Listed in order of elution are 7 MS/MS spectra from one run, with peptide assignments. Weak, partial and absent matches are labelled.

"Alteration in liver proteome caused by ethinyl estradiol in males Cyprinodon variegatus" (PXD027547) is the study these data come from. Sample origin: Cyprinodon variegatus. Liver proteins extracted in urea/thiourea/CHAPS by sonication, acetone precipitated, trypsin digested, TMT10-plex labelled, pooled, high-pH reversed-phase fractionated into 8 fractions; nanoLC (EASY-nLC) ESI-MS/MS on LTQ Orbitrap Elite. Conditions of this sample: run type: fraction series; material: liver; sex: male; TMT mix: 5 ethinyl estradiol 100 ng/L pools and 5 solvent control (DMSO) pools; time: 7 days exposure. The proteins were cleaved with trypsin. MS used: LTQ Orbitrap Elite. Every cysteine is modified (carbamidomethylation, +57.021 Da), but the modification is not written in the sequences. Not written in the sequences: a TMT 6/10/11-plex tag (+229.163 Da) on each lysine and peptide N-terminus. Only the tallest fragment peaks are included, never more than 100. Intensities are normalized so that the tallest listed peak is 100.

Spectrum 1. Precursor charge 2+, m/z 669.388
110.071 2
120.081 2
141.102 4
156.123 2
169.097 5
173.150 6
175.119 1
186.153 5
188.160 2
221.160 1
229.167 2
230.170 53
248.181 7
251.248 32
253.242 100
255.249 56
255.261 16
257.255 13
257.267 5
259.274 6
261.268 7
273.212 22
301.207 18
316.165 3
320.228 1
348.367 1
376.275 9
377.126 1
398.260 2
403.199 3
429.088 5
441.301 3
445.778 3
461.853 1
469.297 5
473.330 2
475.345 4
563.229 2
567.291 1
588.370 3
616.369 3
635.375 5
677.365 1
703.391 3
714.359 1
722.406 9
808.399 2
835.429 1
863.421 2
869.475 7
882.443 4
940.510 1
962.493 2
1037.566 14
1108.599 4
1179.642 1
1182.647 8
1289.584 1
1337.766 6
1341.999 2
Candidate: APAFSCVK [very strong]
Organism: Cyprinodon variegatus
Fragment annotation: Imm-F 120.081, cleaved tag 230.170, a_1 273.212, b_1 301.207, internal PAF 316.165, y_1 376.275, b_2 398.260, internal PAFS 403.199, a_3 441.301, b_3 469.297, y_2 475.345, internal PAFSC 563.229, a_4 588.370, b_4 616.369, y_3 635.375, b_5 703.391, y_4 722.406, a_6 835.429, b_6 863.421, y_5 869.475, y_6 940.510, b_7 962.493, y_7 1037.566, p 1337.766

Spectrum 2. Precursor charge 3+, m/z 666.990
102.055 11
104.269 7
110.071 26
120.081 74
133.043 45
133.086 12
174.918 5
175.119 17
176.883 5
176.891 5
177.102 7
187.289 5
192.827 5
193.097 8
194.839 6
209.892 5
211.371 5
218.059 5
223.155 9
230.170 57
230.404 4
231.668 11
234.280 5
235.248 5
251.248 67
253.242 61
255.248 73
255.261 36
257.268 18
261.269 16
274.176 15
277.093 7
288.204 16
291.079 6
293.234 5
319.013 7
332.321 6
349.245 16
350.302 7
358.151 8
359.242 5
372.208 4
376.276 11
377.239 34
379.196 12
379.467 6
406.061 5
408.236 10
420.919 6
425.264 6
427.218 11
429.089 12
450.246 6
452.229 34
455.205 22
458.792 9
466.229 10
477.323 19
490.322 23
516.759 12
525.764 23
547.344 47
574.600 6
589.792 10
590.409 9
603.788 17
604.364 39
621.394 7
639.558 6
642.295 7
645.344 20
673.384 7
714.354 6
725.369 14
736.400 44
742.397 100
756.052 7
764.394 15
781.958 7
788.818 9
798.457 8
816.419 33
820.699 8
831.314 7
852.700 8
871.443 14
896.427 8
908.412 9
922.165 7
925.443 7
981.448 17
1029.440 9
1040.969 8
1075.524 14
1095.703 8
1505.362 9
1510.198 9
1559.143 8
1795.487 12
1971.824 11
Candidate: unassigned

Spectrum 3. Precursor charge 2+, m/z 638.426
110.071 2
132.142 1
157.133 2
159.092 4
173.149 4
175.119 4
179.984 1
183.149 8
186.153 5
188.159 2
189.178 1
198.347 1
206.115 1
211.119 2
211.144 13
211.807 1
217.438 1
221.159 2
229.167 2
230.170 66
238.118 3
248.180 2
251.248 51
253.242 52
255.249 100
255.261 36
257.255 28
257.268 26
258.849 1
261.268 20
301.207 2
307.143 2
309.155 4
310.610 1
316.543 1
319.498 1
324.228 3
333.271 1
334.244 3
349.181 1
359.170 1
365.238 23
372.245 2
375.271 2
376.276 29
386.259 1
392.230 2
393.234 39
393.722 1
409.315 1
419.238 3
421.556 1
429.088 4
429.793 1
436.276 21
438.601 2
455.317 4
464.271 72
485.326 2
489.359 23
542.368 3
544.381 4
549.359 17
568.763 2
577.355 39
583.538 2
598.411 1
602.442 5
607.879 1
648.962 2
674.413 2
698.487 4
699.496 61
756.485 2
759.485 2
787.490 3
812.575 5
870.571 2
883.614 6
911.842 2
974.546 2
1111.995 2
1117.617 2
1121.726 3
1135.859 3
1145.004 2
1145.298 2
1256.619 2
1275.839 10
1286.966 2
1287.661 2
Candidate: YAIPIIK [very strong]
Fragment annotation: cleaved tag 230.170, internal IPI 324.228, a_1 365.238, y_1 376.276, b_1 393.234, a_2 436.276, b_2 464.271, y_2 489.359, a_3 549.359, b_3 577.355, y_3 602.442, b_4 674.413, y_4 699.496, b_5 787.490, y_5 812.575, y_6 883.614, p 1275.839

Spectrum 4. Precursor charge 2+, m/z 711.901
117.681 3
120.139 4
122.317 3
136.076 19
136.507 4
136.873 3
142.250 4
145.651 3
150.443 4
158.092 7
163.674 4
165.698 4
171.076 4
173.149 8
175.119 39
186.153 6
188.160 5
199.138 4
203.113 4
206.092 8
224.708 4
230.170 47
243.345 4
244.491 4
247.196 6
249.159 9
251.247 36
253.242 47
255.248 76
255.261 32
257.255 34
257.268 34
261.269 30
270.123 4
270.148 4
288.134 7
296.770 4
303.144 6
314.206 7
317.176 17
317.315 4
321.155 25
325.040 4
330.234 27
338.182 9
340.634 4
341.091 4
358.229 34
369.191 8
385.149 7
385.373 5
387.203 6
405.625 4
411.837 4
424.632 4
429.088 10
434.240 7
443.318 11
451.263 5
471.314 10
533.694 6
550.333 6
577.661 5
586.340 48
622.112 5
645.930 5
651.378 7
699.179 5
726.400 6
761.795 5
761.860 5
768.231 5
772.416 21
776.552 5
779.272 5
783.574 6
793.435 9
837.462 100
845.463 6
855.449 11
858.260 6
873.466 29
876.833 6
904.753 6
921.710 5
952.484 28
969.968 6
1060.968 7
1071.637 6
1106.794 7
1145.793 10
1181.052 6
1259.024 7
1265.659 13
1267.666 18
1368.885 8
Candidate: QIN[Deamidated]WTVLYR [very strong]
Fragment annotation: Imm-Y 136.076, y_1-NH3 158.092, y_1 175.119, cleaved tag 230.170, internal TVL 314.206, y_2-NH3 321.155, a_1 330.234, y_2 338.182, b_1 358.229, internal WTV-H2O 369.191, internal WTV 387.203, y_3-NH3 434.240, a_2 443.318, y_3 451.263, b_2 471.314, y_4 550.333, b_3 586.340, y_5 651.378, b_4 772.416, y_6 837.462, b_5-H2O 855.449, b_5 873.466, y_7 952.484

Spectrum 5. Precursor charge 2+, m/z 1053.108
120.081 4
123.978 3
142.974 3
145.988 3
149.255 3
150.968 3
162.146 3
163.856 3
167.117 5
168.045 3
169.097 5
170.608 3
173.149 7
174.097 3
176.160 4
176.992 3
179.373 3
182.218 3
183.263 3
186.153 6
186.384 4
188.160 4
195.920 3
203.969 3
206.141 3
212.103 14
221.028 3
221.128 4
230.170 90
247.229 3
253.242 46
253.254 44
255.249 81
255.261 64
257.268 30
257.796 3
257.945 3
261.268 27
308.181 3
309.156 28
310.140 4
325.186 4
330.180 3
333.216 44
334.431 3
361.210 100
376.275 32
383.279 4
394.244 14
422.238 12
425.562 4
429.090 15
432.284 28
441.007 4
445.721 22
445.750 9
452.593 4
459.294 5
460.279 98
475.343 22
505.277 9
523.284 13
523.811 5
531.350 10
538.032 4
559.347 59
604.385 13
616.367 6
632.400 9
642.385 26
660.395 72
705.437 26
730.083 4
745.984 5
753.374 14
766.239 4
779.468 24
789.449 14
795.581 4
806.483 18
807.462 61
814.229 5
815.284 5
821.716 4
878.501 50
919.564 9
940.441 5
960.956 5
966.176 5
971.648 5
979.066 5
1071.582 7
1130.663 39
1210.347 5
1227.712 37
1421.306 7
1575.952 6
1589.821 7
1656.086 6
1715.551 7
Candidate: MVVTFAPPNLTTEVK [very strong]
Fragment annotation: Imm-F 120.081, internal AP 169.097, internal PN 212.103, cleaved tag 230.170, internal PPN 309.156, internal PNL 325.186, a_1 333.216, b_1 361.210, y_1 376.275, internal PPNL 422.238, a_2 432.284, b_2 460.279, y_2 475.343, internal PPNLT 523.284, a_3 531.350, b_3 559.347, y_3 604.385, a_4 632.400, b_4-H2O 642.385, b_4 660.395, y_4 705.437, a_5 779.468, b_5-H2O 789.449, y_5 806.483, b_5 807.462, b_6 878.501, y_6 919.564, y_8 1130.663, y_9 1227.712

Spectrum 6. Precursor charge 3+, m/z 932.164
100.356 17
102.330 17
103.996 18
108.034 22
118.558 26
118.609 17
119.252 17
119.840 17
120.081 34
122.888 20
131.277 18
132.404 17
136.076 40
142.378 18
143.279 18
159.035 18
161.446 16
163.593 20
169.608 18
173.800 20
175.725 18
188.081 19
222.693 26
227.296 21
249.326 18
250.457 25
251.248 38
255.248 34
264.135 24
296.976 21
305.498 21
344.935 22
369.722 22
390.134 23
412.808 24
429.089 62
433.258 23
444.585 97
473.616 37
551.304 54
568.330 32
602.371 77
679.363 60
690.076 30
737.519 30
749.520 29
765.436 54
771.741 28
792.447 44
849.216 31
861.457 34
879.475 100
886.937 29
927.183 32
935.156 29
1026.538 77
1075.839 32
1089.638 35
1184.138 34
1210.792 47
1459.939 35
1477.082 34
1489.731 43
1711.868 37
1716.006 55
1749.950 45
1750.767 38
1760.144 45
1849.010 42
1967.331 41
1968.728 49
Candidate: GTYQLSFPFYPSPTTLYPEK [strong]
Fragment annotation: Imm-F 120.081, Imm-Y 136.076, b_3 551.304, y_3 602.371, b_4 679.363, y_4 765.436, b_5 792.447, b_6 879.475, b_7 1026.538

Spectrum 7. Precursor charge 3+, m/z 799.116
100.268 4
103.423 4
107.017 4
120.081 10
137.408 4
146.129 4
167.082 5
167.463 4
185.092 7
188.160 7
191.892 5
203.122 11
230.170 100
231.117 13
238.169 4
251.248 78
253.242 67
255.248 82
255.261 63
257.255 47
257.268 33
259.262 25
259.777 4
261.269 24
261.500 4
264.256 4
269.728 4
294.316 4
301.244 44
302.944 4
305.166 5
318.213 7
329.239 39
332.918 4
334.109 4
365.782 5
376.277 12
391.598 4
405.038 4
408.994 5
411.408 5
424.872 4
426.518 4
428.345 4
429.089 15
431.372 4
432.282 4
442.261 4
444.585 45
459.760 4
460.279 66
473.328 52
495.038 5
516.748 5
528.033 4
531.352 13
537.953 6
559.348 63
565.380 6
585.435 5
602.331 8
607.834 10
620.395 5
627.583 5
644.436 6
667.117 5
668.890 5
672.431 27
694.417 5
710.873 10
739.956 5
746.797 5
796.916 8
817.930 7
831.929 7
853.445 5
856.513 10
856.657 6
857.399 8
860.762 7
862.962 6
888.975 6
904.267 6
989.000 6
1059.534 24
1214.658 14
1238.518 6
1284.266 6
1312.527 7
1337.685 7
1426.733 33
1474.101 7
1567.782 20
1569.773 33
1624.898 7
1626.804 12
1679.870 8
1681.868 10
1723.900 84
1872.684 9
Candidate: VMVIPSLPDSEATALFPK and a sodium ion in place of a proton (+21.982 Da), position not fixed by the fragments [strong]
Organism: Cyprinodon variegatus
Fragment annotation: Imm-F 120.081, cleaved tag 230.170, a_1 301.244, b_1 329.239, y_1 376.277, a_2 432.282, b_2 460.279, y_2 473.328, a_3 531.352, b_3 559.348, y_9++ 607.834, y_3 620.395, a_4 644.436, b_4 672.431, y_14-H2O++ 853.445, b_6 856.513, y_9 1214.658, y_11 1426.733, y_14 1723.900